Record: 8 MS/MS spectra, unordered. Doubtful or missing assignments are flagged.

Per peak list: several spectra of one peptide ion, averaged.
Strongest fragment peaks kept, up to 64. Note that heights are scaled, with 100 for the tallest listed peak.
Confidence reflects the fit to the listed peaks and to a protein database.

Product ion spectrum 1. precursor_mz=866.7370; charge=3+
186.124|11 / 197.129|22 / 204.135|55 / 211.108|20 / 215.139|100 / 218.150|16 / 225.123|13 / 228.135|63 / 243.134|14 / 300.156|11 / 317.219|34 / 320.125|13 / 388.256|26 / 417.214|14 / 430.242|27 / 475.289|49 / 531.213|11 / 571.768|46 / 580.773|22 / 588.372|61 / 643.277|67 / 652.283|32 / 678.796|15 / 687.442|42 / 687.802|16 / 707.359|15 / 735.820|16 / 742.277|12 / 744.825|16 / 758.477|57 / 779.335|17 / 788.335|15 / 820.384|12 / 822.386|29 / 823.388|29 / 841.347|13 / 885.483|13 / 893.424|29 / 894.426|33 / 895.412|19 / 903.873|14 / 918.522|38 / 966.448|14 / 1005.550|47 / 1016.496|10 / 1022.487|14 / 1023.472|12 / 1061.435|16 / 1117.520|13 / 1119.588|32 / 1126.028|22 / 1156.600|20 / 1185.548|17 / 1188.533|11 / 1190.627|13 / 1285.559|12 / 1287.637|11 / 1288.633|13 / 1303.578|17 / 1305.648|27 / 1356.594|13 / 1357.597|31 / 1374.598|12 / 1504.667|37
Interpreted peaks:
| m/z | ion |
|---|---|
| 186.124 | y2-H2O+ |
| 204.135 | y2+ |
| 215.139 | a2+ |
| 225.123 | b2-H2O+ |
| 243.134 | b2+ |
| 300.156 | b3+ |
| 317.219 | y3+ |
| 320.125 | int. GFD |
| 388.256 | y4+ |
| 475.289 | y5+ |
| 588.372 | y6+ |
| 687.442 | y7+ |
| 758.477 | y8+ |
| 788.335 | b14-H2O++ |
| 1005.550 | y10+ |
| 1119.588 | y11+ |
| 1190.627 | y12+ |
| 1287.637 | y13-H2O+ |
| 1288.633 | y13-NH3+ |
| 1305.648 | y13+ |
Peptide: EIGYVHSDM[Carbamidomethyl]GFDANSC[Carbamidomethyl]AVLSAIGK
Match probability: 60%
Other possibilities: EIGYVH[Carbamidomethyl]SDMGFDANSC[Carbamidomethyl]AVLSAIGK - 30%
Protein: S-adenosylmethionine synthase (metK, P0A817)

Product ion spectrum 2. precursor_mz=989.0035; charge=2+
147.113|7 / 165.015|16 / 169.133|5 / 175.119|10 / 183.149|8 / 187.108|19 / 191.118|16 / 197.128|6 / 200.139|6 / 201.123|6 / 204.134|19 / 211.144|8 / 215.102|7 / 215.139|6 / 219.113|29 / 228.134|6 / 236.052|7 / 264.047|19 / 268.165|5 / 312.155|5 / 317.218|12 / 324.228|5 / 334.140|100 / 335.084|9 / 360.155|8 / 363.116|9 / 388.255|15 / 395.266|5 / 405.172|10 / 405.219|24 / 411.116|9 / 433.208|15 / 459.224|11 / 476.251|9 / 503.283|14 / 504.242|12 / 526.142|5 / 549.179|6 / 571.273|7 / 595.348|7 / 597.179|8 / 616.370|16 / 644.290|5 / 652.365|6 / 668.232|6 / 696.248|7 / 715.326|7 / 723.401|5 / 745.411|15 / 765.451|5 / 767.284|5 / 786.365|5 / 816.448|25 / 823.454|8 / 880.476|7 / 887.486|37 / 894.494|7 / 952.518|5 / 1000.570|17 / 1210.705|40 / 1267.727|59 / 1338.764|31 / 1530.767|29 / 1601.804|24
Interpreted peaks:
| m/z | ion |
|---|---|
| 147.113 | y1+ |
| 183.149 | int. PL-CO |
| 187.108 | y2-NH3+ |
| 191.118 | a2+ |
| 204.134 | y2+ |
| 211.144 | int. PL |
| 215.102 | int. DV |
| 219.113 | b2+ |
| 268.165 | int. GPL |
| 317.218 | y3+ |
| 324.228 | int. PLL |
| 334.140 | b3+ |
| 388.255 | y4+ |
| 395.266 | int. PLLA |
| 405.219 | a4+ |
| 433.208 | b4+ |
| 476.251 | a5+ |
| 503.283 | y5+ |
| 504.242 | b5+ |
| 595.348 | int. PLLAAE |
| 616.370 | y6+ |
| 745.411 | y7+ |
| 816.448 | y8+ |
| 887.486 | y9+ |
| 1000.570 | y10+ |
| 1210.705 | y12+ |
| 1267.727 | y13+ |
| 1338.764 | y14+ |
Peptide: FADVAC[Dioxidation]AGPLLAAELDALGK
Match probability: 99%
Other possibilities: nothing close
Modified residues: dioxidation on C6
Formula: C87H141N21O29S
Theoretical neutral mass: 1975.9925 Da
Protein: Phosphoglycerate kinase (pgk, P0A799)

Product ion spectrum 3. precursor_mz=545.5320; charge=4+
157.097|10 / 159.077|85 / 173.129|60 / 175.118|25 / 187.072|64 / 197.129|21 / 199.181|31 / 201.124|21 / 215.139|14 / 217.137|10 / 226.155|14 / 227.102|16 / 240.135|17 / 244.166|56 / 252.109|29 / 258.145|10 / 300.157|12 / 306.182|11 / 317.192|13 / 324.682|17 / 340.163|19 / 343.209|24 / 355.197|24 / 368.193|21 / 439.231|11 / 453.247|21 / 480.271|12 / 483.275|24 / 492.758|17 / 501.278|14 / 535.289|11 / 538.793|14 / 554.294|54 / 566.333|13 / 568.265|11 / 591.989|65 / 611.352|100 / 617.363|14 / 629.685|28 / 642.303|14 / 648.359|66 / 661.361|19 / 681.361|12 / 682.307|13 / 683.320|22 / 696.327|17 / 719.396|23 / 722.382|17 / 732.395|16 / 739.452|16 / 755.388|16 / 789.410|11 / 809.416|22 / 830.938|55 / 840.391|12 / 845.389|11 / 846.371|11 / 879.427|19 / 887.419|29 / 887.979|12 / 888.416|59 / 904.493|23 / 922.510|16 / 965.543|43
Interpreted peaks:
| m/z | ion |
|---|---|
| 226.155 | y2-H2O+ |
| 240.135 | int. PAA |
| 244.166 | y2+ |
| 300.157 | int. AVE |
| 306.182 | y6++ |
| 355.197 | y3-NH3+ |
| 368.193 | int. PAAQ |
| 483.275 | y9++ |
| 538.793 | y10-NH3++ |
| 611.352 | y6+ |
| 661.361 | y12++ |
| 732.395 | y14++ |
| 739.452 | y7+ |
| 789.410 | y15-NH3++ |
| 840.391 | b9-H2O+ |
| 965.543 | y9+ |
Peptide: [Carboxymethyl]-GEILGGMAAVEQPEKPAAQPK
Match probability: 90%
Other possibilities: nothing close
Modified residues: carboxymethylation on the N-terminus
Formula: C94H155N25O32S
Theoretical neutral mass: 2178.0991 Da
Protein: Small ribosomal subunit protein uS3 (rpsC, P0A7V3)

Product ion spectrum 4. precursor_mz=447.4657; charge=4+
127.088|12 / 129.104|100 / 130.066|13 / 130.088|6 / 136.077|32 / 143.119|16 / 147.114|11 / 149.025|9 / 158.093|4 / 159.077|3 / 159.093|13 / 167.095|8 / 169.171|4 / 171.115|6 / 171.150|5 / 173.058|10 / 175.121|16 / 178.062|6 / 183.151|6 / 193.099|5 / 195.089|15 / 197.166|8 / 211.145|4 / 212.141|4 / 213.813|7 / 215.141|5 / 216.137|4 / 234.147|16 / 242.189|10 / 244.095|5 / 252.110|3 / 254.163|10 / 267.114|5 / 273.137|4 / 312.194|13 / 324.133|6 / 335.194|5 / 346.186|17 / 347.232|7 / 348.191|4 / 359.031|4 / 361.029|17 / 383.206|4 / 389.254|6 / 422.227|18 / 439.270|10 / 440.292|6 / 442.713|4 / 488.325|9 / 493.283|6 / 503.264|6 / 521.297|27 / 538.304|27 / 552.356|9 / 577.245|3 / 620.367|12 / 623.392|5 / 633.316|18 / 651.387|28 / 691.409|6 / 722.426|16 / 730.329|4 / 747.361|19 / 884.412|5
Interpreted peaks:
| m/z | ion |
|---|---|
| 136.077 | immonium Y |
| 158.093 | y1-NH3+ |
| 159.093 | immonium W |
| 175.121 | y1+ |
| 242.189 | a3+ |
| 324.133 | int. GHE |
| 346.186 | y3+ |
| 442.713 | y7++ |
| 633.316 | y5+ |
| 730.329 | y6-NH3+ |
| 747.361 | y6+ |
| 884.412 | y7+ |
Peptide: VIGHEY[Carbamidomethyl]FHNWTGNR
Match probability: 90%
Other possibilities: nothing close
Modified residues: carbamidomethylation on Y6
Formula: C81H111N25O22
Theoretical neutral mass: 1785.8336 Da
Protein: Aminopeptidase N (pepN, P04825)

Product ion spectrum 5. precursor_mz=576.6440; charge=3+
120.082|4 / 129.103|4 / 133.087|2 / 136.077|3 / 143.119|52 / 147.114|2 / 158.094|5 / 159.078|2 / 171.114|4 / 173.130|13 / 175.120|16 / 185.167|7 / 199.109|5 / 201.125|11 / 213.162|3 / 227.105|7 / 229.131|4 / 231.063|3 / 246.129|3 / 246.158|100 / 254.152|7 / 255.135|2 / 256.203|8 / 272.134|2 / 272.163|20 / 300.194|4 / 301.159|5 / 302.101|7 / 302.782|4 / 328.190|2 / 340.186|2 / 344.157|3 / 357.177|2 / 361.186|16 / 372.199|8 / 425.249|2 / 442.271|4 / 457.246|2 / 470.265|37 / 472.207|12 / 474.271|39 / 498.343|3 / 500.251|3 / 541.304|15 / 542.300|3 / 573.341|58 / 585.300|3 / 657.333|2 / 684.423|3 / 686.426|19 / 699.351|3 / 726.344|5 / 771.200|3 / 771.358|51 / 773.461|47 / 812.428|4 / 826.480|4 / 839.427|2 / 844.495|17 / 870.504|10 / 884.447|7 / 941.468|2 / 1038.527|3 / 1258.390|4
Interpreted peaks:
| m/z | ion |
|---|---|
| 143.119 | a1+ |
| 158.094 | y1-NH3+ |
| 159.078 | int. AS |
| 171.114 | b1+ |
| 173.130 | int. SL-CO |
| 175.120 | y1+ |
| 185.167 | int. LV-CO |
| 201.125 | int. SL |
| 213.162 | int. LV |
| 229.131 | y2-NH3+ |
| 231.063 | int. DD |
| 246.158 | y2+ |
| 272.163 | a2+ |
| 300.194 | int. SLV |
| 302.101 | int. ADD |
| 328.190 | int. VLD |
| 344.157 | y3-NH3+ |
| 357.177 | int. AVAD |
| 361.186 | y3+ |
| 442.271 | a4+ |
| 457.246 | y4-NH3+ |
| 470.265 | b4+ |
| 474.271 | y4+ |
| 541.304 | b5+ |
| 542.300 | b5+ M+1 |
| 573.341 | y5+ |
| 686.426 | y6+ |
| 771.358 | b7+ |
| 773.461 | y7+ |
| 826.480 | y8-H2O+ |
| 844.495 | y8+ |
| 884.447 | b8+ |
Peptide: [Propionamide]-VEAVADDLASLVLDAR
Match probability: 99%
Other possibilities: nothing close
Modified residues: propionamide on the N-terminus
Formula: C74H126N20O27
Theoretical neutral mass: 1726.9101 Da

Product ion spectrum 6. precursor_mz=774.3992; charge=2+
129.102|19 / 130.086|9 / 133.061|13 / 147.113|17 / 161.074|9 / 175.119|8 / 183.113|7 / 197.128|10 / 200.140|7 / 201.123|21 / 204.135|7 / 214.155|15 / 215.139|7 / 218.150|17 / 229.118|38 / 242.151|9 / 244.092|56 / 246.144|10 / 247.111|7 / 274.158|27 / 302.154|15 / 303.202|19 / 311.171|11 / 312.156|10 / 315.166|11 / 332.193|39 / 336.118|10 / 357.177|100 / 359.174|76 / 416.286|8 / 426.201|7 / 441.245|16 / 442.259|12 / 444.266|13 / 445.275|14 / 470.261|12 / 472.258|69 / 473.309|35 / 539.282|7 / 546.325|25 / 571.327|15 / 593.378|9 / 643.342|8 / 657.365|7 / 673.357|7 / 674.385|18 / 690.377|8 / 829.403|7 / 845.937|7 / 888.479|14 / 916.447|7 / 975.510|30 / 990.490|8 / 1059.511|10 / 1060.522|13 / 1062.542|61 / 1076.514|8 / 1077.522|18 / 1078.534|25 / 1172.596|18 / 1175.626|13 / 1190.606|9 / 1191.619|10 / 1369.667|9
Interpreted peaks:
| m/z | ion |
|---|---|
| 129.102 | y1-H2O+ |
| 130.086 | y1-NH3+ |
| 147.113 | y1+ |
| 200.140 | y2-H2O+ |
| 201.123 | y2-NH3+ |
| 218.150 | y2+ |
| 315.166 | y3-NH3+ |
| 332.193 | y3+ |
| 357.177 | int. DQL |
| 442.259 | int. VQTL |
| 445.275 | y4+ |
| 546.325 | y5+ |
| 643.342 | y12-H2O++ |
| 674.385 | y6+ |
| 888.479 | y8+ |
| 975.510 | y9+ |
| 1062.542 | y10+ |
| 1175.626 | y11+ |
Peptide: I[Oxidation]DQLSSDVQTLNAK
Match probability: 99%
Other possibilities: nothing close
Modified residues: oxidation on I1
Formula: C64H110N18O26
Theoretical neutral mass: 1546.7839 Da
Protein: Major outer membrane lipoprotein Lpp (lpp, P69776)

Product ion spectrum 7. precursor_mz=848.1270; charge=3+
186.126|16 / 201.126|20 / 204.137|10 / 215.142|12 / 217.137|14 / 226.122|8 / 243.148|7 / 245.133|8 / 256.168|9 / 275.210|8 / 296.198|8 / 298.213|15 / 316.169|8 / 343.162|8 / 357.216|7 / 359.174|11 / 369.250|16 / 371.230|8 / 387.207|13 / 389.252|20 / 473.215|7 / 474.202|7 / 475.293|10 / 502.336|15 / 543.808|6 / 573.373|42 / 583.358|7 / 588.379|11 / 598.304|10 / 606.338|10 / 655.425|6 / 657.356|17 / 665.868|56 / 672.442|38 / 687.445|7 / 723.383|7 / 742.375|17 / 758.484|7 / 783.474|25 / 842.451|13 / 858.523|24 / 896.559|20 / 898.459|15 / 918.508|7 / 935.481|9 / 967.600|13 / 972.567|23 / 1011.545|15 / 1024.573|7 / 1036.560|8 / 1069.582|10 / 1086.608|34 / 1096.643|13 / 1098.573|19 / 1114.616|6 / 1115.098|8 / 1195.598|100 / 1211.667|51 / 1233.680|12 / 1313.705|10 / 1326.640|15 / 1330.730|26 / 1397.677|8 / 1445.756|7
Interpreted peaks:
| m/z | ion |
|---|---|
| 201.126 | b2+ |
| 217.137 | int. PF-CO |
| 243.148 | int. NK |
| 245.133 | int. PF |
| 275.210 | y2+ |
| 296.198 | b3-H2O+ |
| 357.216 | int. SLGV |
| 359.174 | int. PFN |
| 371.230 | b4+ |
| 389.252 | y3+ |
| 473.215 | int. PFNN |
| 474.202 | int. DPFN |
| 502.336 | y4+ |
| 543.808 | y9++ |
| 573.373 | y5+ |
| 657.356 | y11-NH3++ |
| 665.868 | y11++ |
| 672.442 | y6+ |
| 723.383 | y12++ |
| 842.451 | p-NH3+++ |
| 858.523 | y7+ |
| 935.481 | y16-NH3++ |
| 972.567 | y8+ |
| 1069.582 | y9-NH3+ |
| 1086.608 | y9+ |
| 1115.098 | y19++ |
| 1233.680 | y10+ |
| 1313.705 | y11-NH3+ |
| 1330.730 | y11+ |
| 1445.756 | y12+ |
Peptide: ISLGVK[Carboxymethyl]QLAEDPFNNWVALNKK
Match probability: 99%
Other possibilities: nothing close
Modified residues: carboxymethylation on K6
Formula: C116H184N30O34
Theoretical neutral mass: 2541.3591 Da
Protein: Small ribosomal subunit protein bS1 (rpsA, P0AG67)

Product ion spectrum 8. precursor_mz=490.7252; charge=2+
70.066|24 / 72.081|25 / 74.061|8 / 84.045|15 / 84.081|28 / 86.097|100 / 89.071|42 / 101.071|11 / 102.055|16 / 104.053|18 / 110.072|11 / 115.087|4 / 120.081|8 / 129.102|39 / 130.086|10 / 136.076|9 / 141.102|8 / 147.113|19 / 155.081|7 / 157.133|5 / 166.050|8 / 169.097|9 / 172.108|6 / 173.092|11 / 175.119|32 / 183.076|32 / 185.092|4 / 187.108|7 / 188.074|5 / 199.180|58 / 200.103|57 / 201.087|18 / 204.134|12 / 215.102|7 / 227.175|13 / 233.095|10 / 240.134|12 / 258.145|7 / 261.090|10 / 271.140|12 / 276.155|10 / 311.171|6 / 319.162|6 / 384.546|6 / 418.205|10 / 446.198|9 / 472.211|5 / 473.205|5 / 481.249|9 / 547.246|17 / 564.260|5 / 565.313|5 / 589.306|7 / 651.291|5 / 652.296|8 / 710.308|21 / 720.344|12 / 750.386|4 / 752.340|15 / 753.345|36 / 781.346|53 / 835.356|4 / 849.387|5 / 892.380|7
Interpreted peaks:
| m/z | ion |
|---|---|
| 84.045 | immonium E-H2O |
| 101.071 | immonium Q |
| 102.055 | immonium E |
| 120.081 | immonium F |
| 172.108 | a2+ |
| 175.119 | y1+ |
| 183.076 | b2-NH3+ |
| 200.103 | b2+ |
| 271.140 | b3+ |
| 418.205 | b4+ |
| 446.198 | y7-H2O++ |
| 547.246 | b5+ |
| 710.308 | y5+ |
| 781.346 | y6+ |
| 892.380 | y7-NH3+ |
Peptide: AQAFEQD[Oxidation]R
Match probability: 99%
Other possibilities: nothing close
Modified residues: oxidation on D7
Formula: C40H61N13O16
Theoretical neutral mass: 979.4359 Da
Protein: Chaperone protein Skp (skp, P0AEU7)

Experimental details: The biological source of the sample is Escherichia coli. Note that fragmentation was by HCD.